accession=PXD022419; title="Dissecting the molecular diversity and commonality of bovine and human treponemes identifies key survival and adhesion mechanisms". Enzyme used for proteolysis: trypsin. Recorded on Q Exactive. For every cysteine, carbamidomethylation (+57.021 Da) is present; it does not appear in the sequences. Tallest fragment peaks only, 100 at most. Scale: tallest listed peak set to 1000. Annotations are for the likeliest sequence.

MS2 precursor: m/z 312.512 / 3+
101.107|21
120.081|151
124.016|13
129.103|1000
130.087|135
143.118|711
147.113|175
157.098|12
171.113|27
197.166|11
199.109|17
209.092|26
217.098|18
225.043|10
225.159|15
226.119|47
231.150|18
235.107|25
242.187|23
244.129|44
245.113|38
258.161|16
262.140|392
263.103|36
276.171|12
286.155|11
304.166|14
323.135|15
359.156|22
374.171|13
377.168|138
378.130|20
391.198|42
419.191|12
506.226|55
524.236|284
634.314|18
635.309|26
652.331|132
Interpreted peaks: 101.107: imm(K), 120.081: imm(F), 129.103: y1-H2O, 130.087: y1-NH3, 143.118: a2, 147.113: y1, 171.113: b2, 235.107: FD-CO internal, 242.187: LK internal, 244.129: y2-H2O, 245.113: y2-NH3, 262.140: y2, 263.103: FD internal, 276.171: KF internal, 359.156: y3-H2O, 377.168: y3, 378.130: FDD internal, 391.198: KFD internal, 506.226: y4-H2O, 524.236: y4, 635.309: y5-NH3, 652.331: y5
Interpretation: GILKFDDK
Confidence: 0.99
PTMs: none | Chemical formula: C43H70N10O13 | Monoisotopic mass: 934.5124 Da | Intensity explained: 92% | Measured neutral mass: 934.514 Da | Stretches of unproven order: G1-I2